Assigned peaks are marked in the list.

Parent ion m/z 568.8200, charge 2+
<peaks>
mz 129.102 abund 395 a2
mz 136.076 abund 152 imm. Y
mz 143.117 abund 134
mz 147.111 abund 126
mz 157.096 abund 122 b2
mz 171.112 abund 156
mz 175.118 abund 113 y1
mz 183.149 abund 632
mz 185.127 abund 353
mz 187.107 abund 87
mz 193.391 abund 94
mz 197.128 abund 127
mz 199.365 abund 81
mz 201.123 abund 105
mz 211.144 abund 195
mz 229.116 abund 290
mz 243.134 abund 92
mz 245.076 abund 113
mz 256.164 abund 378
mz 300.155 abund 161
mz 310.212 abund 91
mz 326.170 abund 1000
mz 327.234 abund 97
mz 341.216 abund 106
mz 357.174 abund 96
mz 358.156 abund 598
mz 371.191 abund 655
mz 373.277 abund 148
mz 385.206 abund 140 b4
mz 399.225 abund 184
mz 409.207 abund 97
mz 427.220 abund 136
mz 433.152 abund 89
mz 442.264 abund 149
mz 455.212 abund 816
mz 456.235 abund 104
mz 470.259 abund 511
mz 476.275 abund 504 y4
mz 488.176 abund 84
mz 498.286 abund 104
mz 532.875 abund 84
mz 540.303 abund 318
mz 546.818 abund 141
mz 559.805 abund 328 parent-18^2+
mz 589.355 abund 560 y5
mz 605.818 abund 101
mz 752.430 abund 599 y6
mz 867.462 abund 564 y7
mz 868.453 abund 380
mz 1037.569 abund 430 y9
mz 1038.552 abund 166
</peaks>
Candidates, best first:
  VGLDYLTLSR, 0.99
Precursor mass error: +1.5 ppm
Share of listed intensity explained: 29%
Backbone bonds with an ion: 7 of 9
From protein: UvrABC system protein A (uvrA, O34863)
Organism: Bacillus subtilis
Order not shown by the fragments: T7-S9

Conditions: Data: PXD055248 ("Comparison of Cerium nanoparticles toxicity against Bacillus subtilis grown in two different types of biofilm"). organism=Bacillus subtilis. Cell pellets lysed in urea/CTAB buffer, proteins embedded in photopolymerised polyacrylamide plugs, reduced, alkylated, in-gel trypsin digestion; nanoLC C18 (nanoACQUITY) coupled to Q Exactive Plus, positive mode, top-10 data-dependent HCD. The proteins had been digested by trypsin.